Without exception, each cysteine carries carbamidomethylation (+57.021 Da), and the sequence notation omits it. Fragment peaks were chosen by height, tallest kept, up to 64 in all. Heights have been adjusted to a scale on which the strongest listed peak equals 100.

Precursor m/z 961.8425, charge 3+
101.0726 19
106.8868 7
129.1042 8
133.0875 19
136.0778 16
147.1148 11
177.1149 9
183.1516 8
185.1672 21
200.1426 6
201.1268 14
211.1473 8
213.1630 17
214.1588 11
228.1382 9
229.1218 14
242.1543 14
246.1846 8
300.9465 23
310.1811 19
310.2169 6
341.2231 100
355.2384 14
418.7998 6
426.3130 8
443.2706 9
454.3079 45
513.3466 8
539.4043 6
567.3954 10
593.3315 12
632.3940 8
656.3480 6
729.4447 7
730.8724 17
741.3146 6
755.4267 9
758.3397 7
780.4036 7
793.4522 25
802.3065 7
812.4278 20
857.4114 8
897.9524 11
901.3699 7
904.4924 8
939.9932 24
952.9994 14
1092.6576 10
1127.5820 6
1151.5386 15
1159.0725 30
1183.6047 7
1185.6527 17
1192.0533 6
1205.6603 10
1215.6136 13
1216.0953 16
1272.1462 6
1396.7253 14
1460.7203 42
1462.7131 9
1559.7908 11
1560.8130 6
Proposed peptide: LVQLISNNEEAIVPLVHLVDM[+15.9949]DDYK
Confidence: 90%
Precursor mass error: +11.1 ppm
Intensity explained: 58%
Cleavages seen: 10 of 24
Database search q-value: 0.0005
Protein's organism: Carnobacterium divergens
Explained peaks: 101.0726 Imm-Q, 129.1042 y1-H2O, 136.0778 Imm-Y, 147.1148 y1, 183.1516 int PL-CO, 185.1672 a2, 200.1426 int VQ-CO, 201.1268 int IS, 211.1473 int PL, 213.1630 b2, 214.1588 int QL-CO, 228.1382 int VQ, 242.1543 int QL, 310.1811 y2, 310.2169 int IVP, 341.2231 b3, 355.2384 int QLI, 426.3130 a4, 454.3079 b4, 567.3954 b5, 730.8724 y12²⁺, 780.4036 y13²⁺, 802.3065 y6, 901.3699 y7, 1159.0725 y20²⁺, 1215.6136 y21²⁺, 1272.1462 y22²⁺, 1396.7253 y12-CH4SO, 1460.7203 y12, 1559.7908 y13

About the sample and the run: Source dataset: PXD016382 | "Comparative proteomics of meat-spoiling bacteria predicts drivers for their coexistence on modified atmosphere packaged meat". Experimental condition: material: bacterial cells; medium: meat simulation medium; time: exponential growth phase. Proteolysis: trypsin. MS/MS on Q Exactive HF-X, fragmentation by HCD.